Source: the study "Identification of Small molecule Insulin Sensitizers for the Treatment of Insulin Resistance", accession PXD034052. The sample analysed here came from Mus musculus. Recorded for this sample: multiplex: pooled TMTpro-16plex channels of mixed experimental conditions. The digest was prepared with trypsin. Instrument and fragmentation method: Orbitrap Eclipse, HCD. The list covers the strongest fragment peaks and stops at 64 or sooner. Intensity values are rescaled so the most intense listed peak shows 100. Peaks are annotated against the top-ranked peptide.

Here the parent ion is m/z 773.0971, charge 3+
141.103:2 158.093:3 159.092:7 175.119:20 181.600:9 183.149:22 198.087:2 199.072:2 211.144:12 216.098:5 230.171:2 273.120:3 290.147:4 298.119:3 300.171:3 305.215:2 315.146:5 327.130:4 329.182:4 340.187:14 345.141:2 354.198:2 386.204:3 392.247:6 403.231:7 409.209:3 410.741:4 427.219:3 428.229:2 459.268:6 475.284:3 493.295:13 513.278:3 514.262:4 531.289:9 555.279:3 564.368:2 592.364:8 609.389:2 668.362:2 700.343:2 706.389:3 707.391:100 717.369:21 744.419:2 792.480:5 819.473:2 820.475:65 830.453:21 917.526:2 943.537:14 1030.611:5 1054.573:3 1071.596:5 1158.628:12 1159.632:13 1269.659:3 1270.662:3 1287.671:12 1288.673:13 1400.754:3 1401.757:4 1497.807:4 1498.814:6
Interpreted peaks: 158.093 y1-NH3, 159.092 imm(W), 175.119 y1, 183.149 int. LP-CO, 198.087 int. SQ-H2O, 211.144 int. LP, 216.098 int. SQ, 273.120 y2-NH3, 290.147 y2, 300.171 int. LW, 305.215 tag ion, 315.146 int. WQ, 327.130 int. ESQ-H2O, 329.182 int. SQL, 340.187 int. PIE, 345.141 int. ESQ, 386.204 y3-NH3, 392.247 b1, 403.231 y3, 427.219 int. PIES, 428.229 int. LWQ, 475.284 b2-H2O, 493.295 b2, 513.278 y4-H2O, 514.262 y4-NH3, 531.289 y4, 555.279 int. PIESQ, 564.368 a3, 592.364 b3, 668.362 int. PIESQL, 700.343 y5-NH3, 707.391 b4, 717.369 y5, 792.480 a5, 820.475 b5, 830.453 y6, 917.526 b6, 943.537 y7, 1030.611 b7, 1054.573 y8-NH3, 1071.596 y8, 1158.628 y9, 1159.632 y9 M+1, 1269.659 y10-H2O, 1270.662 y10-H2O M+1, 1287.671 y10, 1288.673 y10 M+1, 1400.754 y11, 1401.757 y11 M+1, 1497.807 y12, 1498.814 y12 M+1
Best match: (+304.21)-STVDLPIESQLLWQLDR
Probability correct: 0.99
Modifications: a TMTpro tag on the N-terminus
Monoisotopic mass: 2316.2650 Da
Mass error: +1.9 ppm
Bond coverage: 16 of 16
From protein: Heat shock 70 kDa protein 4 (Hspa4, Q571M2)
Location: 665-681
Precursor neutral mass: 2316.269 Da
Cleavage: one end was not made by the enzyme
Order taken from the database: none